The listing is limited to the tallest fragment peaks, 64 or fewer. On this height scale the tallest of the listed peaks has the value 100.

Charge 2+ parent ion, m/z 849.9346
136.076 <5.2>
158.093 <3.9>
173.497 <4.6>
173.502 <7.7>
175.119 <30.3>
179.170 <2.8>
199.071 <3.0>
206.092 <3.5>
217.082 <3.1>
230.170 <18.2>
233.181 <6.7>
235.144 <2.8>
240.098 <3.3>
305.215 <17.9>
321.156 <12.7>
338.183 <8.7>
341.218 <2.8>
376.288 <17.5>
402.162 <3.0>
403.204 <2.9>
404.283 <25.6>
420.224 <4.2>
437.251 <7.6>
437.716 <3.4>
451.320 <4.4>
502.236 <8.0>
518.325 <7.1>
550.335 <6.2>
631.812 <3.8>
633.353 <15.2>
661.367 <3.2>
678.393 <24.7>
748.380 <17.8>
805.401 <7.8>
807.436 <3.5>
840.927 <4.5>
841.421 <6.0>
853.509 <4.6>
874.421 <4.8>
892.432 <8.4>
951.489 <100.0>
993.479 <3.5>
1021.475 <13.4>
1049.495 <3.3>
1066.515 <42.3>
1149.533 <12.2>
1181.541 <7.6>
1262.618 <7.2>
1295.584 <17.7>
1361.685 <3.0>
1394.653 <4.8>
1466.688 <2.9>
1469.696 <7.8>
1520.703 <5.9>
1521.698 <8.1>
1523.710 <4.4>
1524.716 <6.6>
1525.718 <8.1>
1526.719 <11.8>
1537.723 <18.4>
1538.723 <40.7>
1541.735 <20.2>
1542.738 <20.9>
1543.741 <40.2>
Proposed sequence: [TMTpro]-VNDDGSEQLVYR
Posterior probability: 99%
Modifications: a TMTpro tag on the N-terminus | Chemical formula: C66[13C]7H116N18[15N]2O26 | Precursor mass error: +0.1 ppm | Matched intensity: 63% | From protein: Copine-7 (Cpne7, H1UBN0) | Taxon: Rattus norvegicus | Residues whose order the peaks leave open: none
Peak labels: 175.119 (y1), 338.183 (y2), 437.251 (y3), 550.335 (y4), 678.393 (y5), 807.436 (y6), 951.489 (y8), 1066.515 (y9), 1181.541 (y10), 1295.584 (y11), 404.283 (b1), 518.325 (b2), 633.353 (b3), 748.380 (b4), 805.401 (b5), 892.432 (b6), 1021.475 (b7), 1149.533 (b8), 1262.618 (b9), 1361.685 (b10), 158.093 (y1-NH3), 321.156 (y2-NH3), 420.224 (y3-NH3), 661.367 (y5-NH3), 1049.495 (y9-NH3), 874.421 (b6-H2O), 376.288 (a1), 993.479 (a7), 840.927 (precursor-H2O^2+), 841.421 (precursor-NH3^2+), 199.071 (internal SE-H2O), 217.082 (internal SE), 341.218 (internal QLV), 402.162 (internal GSEQ), 136.076 (Imm-Y), 305.215 (tag ion)

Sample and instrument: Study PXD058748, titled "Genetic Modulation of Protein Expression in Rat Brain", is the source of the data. Sample species: Rattus norvegicus. Conditions of this sample: material: whole brain. For digestion, trypsin was used. How were the spectra acquired? On Orbitrap Fusion, using HCD.